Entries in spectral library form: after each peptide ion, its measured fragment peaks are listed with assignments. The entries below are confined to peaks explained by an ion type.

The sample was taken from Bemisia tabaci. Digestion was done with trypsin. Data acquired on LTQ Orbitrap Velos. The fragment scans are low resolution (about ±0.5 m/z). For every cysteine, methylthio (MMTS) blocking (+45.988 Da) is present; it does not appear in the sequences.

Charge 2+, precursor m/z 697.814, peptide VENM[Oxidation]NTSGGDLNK
<pre>
261.23:7% (y2)
489.30:7% (y4)
490.24:8% (b4)
546.28:10% (y5)
583.85:100% (y11^2)
587.27:6% (b5-NH3)
603.29:28% (y6)
639.41:9% (y12-H2O^2)
648.20:16% (y12^2)
688.64:50% (parent-H2O^2)
690.28:37% (y7)
791.33:21% (y8)
905.30:30% (y9)
1052.33:10% (y10)
1134.30:7% (b11)
1166.31:16% (y11)
1167.30:6% (y11 isotope)
</pre>
Confidence: 99%

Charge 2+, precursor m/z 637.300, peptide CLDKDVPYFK
<pre>
235.12:17% (a2)
449.01:18% (y7^2)
506.35:65% (b4 or y8^2)
537.24:8% (y4-NH3)
554.23:100% (y4)
555.21:21% (y4 isotope)
562.90:18% (y9^2)
603.23:16% (b5-H2O)
621.21:48% (b5)
628.14:59% (parent-H2O^2)
653.36:57% (y5)
654.35:11% (y5 isotope)
720.28:60% (b6)
721.30:11% (b6 isotope)
768.37:77% (y6)
769.35:29% (y6 isotope)
896.37:26% (y7)
897.38:11% (y7 isotope)
980.29:29% (b8)
1011.36:50% (y8)
1012.39:16% (y8 isotope)
1127.32:26% (b9)
1128.37:8% (b9 isotope)
</pre>
Confidence: 99%